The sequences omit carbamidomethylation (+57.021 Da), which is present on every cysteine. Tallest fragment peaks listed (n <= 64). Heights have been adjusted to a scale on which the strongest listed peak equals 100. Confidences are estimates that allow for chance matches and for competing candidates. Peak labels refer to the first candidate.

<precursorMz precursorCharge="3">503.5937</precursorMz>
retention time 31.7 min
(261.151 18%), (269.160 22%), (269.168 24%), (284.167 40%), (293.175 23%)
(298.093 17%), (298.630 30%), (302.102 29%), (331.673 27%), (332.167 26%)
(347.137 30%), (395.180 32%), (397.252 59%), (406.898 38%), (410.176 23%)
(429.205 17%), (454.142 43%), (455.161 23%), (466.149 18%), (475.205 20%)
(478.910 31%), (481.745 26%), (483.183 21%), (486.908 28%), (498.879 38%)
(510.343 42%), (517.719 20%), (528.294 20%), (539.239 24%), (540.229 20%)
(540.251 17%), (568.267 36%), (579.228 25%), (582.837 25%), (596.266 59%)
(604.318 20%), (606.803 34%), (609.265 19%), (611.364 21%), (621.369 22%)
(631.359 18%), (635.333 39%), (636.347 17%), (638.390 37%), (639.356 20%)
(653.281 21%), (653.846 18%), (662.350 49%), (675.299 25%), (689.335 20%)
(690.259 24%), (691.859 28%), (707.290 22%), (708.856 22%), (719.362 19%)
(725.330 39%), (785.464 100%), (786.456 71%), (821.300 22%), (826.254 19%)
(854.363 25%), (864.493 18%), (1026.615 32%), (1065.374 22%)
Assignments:
284.167 → y2
397.252 → y3
510.343 → y4
638.390 → y5
785.464 → y6
1026.615 → y8
662.350 → y10++
483.183 → b4
596.266 → b5
298.630 → b5++
621.369 → y5-NH3
653.846 → y10-NH3++
466.149 → b4-NH3
579.228 → b5-NH3
707.290 → b6-NH3
854.363 → b7-NH3
568.267 → a5
539.239 → internal QCHL
Suggested sequence: GQCHLQFQLIHK
Confidence: 0.99
Alternatives: none
Molecular formula: C67H105N21O17S
Precursor mass error: -8.3 ppm
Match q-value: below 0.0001
Protein match: Protein unc-13 homolog D (UNC13D, Q70J99)
Residues: 274-285
Organism: Homo sapiens
Observed mass: 1507.759 Da
Residues whose order the peaks leave open: G1-Q2, C3-H4, H11-K12

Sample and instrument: The sample is from Homo sapiens. Recorded for this sample: material: esophagogastric junction tissue. Proteolysis was carried out with trypsin. Acquisition was done on autoflex.